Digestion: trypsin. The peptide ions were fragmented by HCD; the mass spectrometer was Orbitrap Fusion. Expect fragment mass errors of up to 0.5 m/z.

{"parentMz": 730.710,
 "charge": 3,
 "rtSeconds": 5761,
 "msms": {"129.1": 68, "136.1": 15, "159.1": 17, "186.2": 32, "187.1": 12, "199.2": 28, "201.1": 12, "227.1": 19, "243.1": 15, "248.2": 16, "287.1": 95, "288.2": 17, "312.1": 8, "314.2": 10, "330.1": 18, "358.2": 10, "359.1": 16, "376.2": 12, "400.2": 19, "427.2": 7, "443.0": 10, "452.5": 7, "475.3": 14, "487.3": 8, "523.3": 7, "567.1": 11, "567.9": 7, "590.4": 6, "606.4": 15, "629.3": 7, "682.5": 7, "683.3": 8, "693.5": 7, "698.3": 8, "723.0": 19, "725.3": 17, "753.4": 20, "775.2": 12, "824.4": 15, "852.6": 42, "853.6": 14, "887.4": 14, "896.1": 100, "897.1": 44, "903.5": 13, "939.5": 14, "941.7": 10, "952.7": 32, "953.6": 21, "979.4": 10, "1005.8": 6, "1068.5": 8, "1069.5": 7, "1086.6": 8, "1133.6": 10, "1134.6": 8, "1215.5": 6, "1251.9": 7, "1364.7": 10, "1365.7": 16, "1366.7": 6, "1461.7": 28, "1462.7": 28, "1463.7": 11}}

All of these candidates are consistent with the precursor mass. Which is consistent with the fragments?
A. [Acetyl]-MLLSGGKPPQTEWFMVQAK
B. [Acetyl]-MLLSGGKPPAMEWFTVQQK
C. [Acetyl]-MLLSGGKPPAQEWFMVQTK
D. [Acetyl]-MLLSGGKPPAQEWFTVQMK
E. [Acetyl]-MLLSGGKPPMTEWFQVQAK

Answer C: [Acetyl]-MLLSGGKPPAQEWFMVQTK. Matched b and y ions by option: 12 for A, 10 for B, 18 for C, 15 for D and 10 for E.

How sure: high
Peak labels: y16²⁺ at 896.1 | b2 at 287.1 | y1-H2O at 129.1 | y15²⁺ at 852.6 | y17²⁺ at 952.7 | y12 at 1461.7 | y12 iso1 at 1462.7 | y6 at 753.4 | b3 at 400.2 | imm(W) at 159.1 | y3-NH3 at 359.1 | y2 at 248.2 | y14²⁺ at 824.4 | y5 at 606.4 | y7 at 939.5 | y4 at 475.3 | y3 at 376.2 | y3-H2O at 358.2 | y11 at 1364.7 | y8 at 1068.5 | b4 at 487.3 | y8 iso1 at 1069.5